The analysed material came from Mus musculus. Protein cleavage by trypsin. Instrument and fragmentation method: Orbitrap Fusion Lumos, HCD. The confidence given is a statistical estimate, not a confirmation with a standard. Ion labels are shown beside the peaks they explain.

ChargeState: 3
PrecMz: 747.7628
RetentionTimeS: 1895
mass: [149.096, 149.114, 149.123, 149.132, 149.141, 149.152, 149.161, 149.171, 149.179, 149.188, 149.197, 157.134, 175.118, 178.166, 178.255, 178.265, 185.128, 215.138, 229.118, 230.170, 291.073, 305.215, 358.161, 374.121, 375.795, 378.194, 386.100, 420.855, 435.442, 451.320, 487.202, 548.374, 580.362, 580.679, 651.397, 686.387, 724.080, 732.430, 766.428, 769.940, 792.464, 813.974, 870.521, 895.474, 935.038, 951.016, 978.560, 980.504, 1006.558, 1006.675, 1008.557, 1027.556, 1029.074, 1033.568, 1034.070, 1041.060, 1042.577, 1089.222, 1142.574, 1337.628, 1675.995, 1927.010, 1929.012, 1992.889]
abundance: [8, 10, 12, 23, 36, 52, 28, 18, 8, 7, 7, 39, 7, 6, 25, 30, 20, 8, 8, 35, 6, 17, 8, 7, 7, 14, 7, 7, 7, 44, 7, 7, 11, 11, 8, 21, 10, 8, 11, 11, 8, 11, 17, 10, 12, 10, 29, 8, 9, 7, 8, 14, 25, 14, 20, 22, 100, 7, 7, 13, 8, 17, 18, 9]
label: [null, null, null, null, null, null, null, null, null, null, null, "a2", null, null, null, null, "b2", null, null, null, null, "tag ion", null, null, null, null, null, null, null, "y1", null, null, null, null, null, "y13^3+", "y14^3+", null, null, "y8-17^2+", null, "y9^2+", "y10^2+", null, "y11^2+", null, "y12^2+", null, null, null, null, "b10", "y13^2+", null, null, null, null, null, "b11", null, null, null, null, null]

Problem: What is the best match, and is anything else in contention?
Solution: ALTSELANARDESK(tmtpro)K(tmtpro) [near certain, 99%]